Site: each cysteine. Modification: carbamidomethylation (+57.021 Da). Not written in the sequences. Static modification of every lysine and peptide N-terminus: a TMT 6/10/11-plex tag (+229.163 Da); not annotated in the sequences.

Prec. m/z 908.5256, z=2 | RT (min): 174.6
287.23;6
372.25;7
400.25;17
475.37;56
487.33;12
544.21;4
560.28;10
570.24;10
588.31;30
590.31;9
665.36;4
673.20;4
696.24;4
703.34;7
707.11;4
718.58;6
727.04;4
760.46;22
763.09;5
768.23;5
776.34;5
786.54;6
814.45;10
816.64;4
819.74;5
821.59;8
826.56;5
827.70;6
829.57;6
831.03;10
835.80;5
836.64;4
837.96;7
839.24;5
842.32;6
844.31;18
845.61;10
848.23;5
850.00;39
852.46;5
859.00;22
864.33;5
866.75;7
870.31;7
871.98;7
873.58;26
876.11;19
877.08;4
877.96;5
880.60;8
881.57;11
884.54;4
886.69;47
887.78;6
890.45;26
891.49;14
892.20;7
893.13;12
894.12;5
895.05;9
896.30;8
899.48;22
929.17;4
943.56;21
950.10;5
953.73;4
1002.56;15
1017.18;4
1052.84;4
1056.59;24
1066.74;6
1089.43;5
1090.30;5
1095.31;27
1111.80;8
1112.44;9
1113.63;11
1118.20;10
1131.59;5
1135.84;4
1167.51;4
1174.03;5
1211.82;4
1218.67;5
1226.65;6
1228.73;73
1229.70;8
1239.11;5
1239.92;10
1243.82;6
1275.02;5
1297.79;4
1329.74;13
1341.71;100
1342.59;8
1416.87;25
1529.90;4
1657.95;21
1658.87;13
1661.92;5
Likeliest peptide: GISTPEELGLDKV
Match confidence: 99%
Modifications: only the fixed ones
Calculated monoisotopic mass: 1815.0395 Da
Precursor mass error: -1.6 ppm
Share of listed intensity explained: 50%
Bond coverage: 12 of 12
Specificity: one end was not made by the enzyme
Marked peaks: 287.23: b1, 372.25: a2, 400.25: b2, 475.37: y2, 487.33: b3, 570.24: b4-H2O, 588.31: b4, 590.31: y3, 665.36: y10++, 703.34: y4, 760.46: y5, 814.45: b6, 850.00: b12++, 873.58: y6, 899.48: p-H2O++, 943.56: b7, 1002.56: y7, 1056.59: b8, 1113.63: b9, 1131.59: y8, 1226.65: b10, 1228.73: y9, 1229.70: y9 iso1, 1329.74: y10, 1341.71: b11, 1342.59: b11 iso1, 1416.87: y11, 1529.90: y12

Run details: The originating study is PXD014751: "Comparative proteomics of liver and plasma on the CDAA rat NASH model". The analysed material came from Rattus norvegicus. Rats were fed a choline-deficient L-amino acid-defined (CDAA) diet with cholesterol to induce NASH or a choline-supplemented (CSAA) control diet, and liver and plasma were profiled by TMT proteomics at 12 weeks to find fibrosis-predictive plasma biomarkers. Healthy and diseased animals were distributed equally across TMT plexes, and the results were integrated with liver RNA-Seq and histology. Liver homogenised, or plasma depleted of six abundant proteins; SDS denaturation, TCEP/iodoacetamide, acetone precipitation, trypsin/LysC digest, TMT labelling, high-pH reversed-phase fractionation into 8 fractions; nanoLC C18 75 cm, Orbitrap Fusion Lumos SPS-MS3. Sample conditions: strain: Han Wistar (RjHan:WI); time: 12 weeks on diet; diet: CDAA and CSAA animals mixed in one TMT plex. The protease here was trypsin. Recorded with CID fragmentation (instrument: Orbitrap Fusion Lumos). Fragment tolerance: 0.5 m/z.